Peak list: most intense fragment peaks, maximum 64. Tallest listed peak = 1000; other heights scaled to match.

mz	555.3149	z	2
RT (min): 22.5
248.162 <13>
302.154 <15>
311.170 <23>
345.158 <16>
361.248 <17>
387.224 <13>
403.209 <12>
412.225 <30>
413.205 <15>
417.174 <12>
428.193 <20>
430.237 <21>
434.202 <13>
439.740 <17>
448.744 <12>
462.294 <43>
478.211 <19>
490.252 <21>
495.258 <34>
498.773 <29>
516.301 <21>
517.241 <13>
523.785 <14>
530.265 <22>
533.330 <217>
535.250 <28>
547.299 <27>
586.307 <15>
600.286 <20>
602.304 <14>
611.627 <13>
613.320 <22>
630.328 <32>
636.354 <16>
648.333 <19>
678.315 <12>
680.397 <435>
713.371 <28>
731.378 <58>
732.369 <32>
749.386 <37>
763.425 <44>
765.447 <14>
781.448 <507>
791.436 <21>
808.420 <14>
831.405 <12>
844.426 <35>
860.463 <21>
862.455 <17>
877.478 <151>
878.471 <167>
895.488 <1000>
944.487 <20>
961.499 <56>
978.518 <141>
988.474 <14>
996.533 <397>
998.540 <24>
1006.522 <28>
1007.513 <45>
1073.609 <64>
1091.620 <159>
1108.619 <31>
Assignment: LTNTFATLTK (very high, 99%)
Mods: none
Calculated monoisotopic mass: 1108.6128 Da
Explained intensity: 79%
Protein's organism: Phytophthora nicotianae
Neutral mass: 1108.615 Da
Stretches of unproven order: T9-K10
Interpreted peaks:
248.162,y2
311.170,b3-H2O
361.248,y3
387.224,int. ATLT
412.225,b4-H2O
413.205,b4-NH3
430.237,b4
434.202,int. NTFA
439.740,y8-NH3^2+
462.294,y4
490.252,y9-NH3^2+
498.773,y9^2+
516.301,y5-NH3
533.330,y5
630.328,b6-H2O
648.333,b6
680.397,y6
731.378,b7-H2O
732.369,b7-NH3
749.386,b7
763.425,y7-H2O
781.448,y7
862.455,b8
877.478,y8-H2O
878.471,y8-NH3
895.488,y8
978.518,y9-H2O
996.533,y9

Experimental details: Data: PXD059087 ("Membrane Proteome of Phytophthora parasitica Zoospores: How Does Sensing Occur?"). The origin of the sample is Phytophthora nicotianae. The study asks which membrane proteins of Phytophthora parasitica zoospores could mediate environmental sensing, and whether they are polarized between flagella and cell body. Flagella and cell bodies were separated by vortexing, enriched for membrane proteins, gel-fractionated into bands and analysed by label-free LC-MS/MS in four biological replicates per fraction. The protease here was trypsin. The mass spectrometer was timsTOF Pro.